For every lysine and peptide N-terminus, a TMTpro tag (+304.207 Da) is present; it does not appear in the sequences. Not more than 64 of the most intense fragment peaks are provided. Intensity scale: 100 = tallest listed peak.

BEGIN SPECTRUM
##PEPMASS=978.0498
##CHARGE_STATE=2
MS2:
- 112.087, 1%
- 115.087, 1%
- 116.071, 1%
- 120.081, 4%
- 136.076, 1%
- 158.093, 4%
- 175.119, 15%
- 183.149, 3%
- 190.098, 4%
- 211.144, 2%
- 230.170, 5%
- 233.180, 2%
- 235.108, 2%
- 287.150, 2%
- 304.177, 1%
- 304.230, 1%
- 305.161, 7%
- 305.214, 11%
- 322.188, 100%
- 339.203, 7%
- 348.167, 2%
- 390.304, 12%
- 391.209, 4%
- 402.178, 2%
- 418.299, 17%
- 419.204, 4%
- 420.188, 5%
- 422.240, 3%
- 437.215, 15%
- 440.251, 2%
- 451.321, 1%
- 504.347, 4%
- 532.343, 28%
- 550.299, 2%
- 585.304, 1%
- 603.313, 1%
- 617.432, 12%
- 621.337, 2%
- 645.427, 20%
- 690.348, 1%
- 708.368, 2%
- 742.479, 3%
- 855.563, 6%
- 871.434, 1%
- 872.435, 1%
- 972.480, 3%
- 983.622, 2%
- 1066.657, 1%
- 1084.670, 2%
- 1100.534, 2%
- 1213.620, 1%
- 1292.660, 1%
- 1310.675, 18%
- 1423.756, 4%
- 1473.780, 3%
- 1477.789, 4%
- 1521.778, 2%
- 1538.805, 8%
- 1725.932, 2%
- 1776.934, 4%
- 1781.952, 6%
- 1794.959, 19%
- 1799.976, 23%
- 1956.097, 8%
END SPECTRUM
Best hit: INLPIQTYSALN(+0.98)FR
Probability: 99%
Could also be: nothing close
Mods: deamidation on N12; Molecular formula: C84[13C]7H144N20[15N]2O25; Monoisotopic mass: 1954.0849 Da; Matched intensity: 75%; Bond coverage: 13 of 13; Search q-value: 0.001; Observed mass: 1954.085 Da; Order not shown by the fragments: none
Fragment matches: 112.087 -> immonium R-NH3 | 120.081 -> immonium F | 136.076 -> immonium Y | 158.093 -> y1-NH3 | 175.119 -> y1 | 183.149 -> internal LP-CO | 211.144 -> internal LP | 304.177 -> y2-H2O | 305.161 -> y2-NH3 | 305.214 -> intact tag | 322.188 -> y2 | 339.203 -> internal PIQ | 390.304 -> a1 | 418.299 -> b1 | 419.204 -> y3-H2O | 420.188 -> y3-NH3 | 437.215 -> y3 | 440.251 -> internal PIQT | 504.347 -> a2 | 532.343 -> b2 | 550.299 -> y4 | 603.313 -> internal PIQTY | 617.432 -> a3 | 621.337 -> y5 | 645.427 -> b3 | 690.348 -> internal PIQTYS | 708.368 -> y6 | 742.479 -> b4 | 855.563 -> b5 | 871.434 -> y7 | 872.435 -> y7 isotope | 972.480 -> y8 | 983.622 -> b6 | 1066.657 -> b7-H2O | 1084.670 -> b7 | 1100.534 -> y9 | 1213.620 -> y10 | 1292.660 -> y11-H2O | 1310.675 -> y11 | 1423.756 -> y12

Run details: Sample from Homo sapiens. Heart tissue reduced/alkylated (TCEP, chloroacetamide), SP3 Lys-C/trypsin digestion, TiO2 then Fe-NTA phosphopeptide enrichment, TMTpro labelling, high-pH reversed-phase fractionation into 12 fractions, nanoLC C18 on Q Exactive HF-X, DDA top15 HCD. For digestion, trypsin was used. These spectra were measured on Q Exactive HF-X. Multiply charged fragments may be listed at their singly charged m/z, since the data were charge-deconvoluted.